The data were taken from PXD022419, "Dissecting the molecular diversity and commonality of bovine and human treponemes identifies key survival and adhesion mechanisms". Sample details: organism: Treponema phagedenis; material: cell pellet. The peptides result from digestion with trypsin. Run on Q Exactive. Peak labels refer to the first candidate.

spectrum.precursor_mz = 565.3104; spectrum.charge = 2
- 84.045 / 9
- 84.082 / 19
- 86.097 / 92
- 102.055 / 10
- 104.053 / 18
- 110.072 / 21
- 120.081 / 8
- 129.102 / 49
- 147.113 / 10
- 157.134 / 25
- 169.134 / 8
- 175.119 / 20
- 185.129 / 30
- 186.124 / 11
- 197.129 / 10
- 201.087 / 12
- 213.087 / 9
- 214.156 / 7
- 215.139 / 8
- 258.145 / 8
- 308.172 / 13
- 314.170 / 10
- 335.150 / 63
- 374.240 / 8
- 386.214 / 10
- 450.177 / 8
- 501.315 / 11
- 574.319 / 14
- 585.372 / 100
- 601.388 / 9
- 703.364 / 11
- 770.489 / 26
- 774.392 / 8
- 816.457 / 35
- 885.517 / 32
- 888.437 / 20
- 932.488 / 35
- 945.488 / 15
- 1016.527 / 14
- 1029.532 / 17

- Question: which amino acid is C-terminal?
  Residue: lysine (K).

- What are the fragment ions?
  147.113 (y1 +K), 374.240 (y3 +VQ), 574.319 (y5 +AE), 703.364 (y6 +E), 816.457 (y7 +L), 945.488 (y8 +E), 1016.527 (y9 +A), 185.129 (b2 +IA), 314.170 (b3 +E), 129.102 (y1-18), 258.145 (y2-17), 157.134 (a2), 84.045 (immonium E-18), 84.082 (immonium K-17), 86.097 (immonium L/I), 102.055 (immonium E)

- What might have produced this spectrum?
  IAELEAEVQK (almost certain)

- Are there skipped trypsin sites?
  Count: 0.